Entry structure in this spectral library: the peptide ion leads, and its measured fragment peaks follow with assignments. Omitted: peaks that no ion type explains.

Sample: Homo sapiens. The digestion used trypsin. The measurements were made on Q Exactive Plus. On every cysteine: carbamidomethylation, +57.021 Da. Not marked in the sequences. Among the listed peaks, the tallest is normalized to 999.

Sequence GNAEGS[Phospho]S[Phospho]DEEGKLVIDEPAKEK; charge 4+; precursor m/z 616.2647
129.1020 640 y1-H2O
147.1127 114 y1
155.0454 343 b2-NH3
172.0716 971 b2
201.0874 206 internal AE
226.0821 213 b3-NH3
243.1092 292 b3
276.1547 130 y2
286.6729 354 y5^2+
297.1904 212 internal PAK
342.1888 468 y6-H2O^2+
404.2491 129 y3
426.2359 139 internal EPAK
465.2497 242 y8^2+
475.2869 129 y4
514.7822 116 y9^2+
571.3264 126 y10^2+
572.3396 999 y5
663.8861 149 y12^2+
683.3718 293 y6-H2O
701.3810 319 y6
728.4058 145 y13^2+
792.9252 110 y14^2+
816.4080 777 y7
929.4916 783 y8
1028.5614 313 y9
1141.6414 123 y10
Est. probability: 0.99

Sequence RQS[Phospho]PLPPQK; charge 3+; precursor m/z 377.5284
129.1016 157 y1-H2O
130.0843 59 y1-NH3
147.1122 53 y1
177.5974 48 b3-H3PO4^2+
195.1125 26 internal PP
226.1182 243 internal PQ
235.1416 214 y4^2+
258.1437 128 y2-NH3
275.1697 51 y2
285.1660 922 b2
323.1681 71 internal PPQ
354.1865 443 b3-H3PO4
372.2224 418 y3
451.2388 466 b4-H3PO4
469.2755 999 y4
564.3232 105 b5-H3PO4
Est. probability: 0.99